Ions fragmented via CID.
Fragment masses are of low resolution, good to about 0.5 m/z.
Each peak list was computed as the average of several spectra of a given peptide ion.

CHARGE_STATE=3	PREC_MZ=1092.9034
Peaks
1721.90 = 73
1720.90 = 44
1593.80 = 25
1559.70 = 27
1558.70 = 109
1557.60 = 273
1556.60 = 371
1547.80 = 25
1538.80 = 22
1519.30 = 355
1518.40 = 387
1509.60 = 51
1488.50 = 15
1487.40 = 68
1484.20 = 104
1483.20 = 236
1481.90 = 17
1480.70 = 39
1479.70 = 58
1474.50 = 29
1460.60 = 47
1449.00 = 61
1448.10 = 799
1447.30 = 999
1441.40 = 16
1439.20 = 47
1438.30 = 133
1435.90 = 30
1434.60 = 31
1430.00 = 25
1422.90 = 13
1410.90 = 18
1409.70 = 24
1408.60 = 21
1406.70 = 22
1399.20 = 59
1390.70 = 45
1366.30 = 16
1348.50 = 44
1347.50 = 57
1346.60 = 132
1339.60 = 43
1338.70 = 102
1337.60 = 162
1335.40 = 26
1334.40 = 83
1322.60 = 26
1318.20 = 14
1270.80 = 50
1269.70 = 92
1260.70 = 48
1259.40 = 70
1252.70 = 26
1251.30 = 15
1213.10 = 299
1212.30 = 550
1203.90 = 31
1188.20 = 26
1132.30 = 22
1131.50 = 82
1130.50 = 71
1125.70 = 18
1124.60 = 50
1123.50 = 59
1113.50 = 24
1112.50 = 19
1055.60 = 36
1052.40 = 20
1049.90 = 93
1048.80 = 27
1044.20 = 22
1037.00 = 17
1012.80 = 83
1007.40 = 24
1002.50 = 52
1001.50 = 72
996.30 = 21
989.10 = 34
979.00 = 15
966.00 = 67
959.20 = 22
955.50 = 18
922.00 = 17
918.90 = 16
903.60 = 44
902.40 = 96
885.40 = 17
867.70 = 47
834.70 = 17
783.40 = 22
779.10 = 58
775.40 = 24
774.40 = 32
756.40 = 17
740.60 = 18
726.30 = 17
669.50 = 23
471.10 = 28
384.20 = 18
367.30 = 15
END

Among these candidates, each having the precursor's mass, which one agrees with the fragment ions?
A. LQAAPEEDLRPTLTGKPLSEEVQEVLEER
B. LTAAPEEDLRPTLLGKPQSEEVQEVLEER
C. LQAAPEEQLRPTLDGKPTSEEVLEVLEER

A = LQAAPEEDLRPTLTGKPLSEEVQEVLEER. Count the b and y ions that match: 26 for A, 14 for B and 13 for C.

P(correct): 99%
Interpreted peaks:
384.20: b4
774.40: y6
902.40: y7
903.60: y7 isotope
966.00: b18++
1001.50: y8
1002.50: y8 isotope
1012.80: y27+++
1113.50: y9-NH3
1123.50: b10
1124.60: b10 isotope
1130.50: y9
1188.20: b22++
1212.30: y21++
1269.70: y22++
1334.40: y23++
1346.60: y11
1347.50: y11 isotope
1406.70: a13
1434.60: b13
1438.30: y25-H2O++
1447.30: y25++
1483.20: y26++
1487.40: b27++
1518.40: y27++
1538.80: y13-H2O
1556.60: y13
1557.60: y13 isotope
1720.90: b16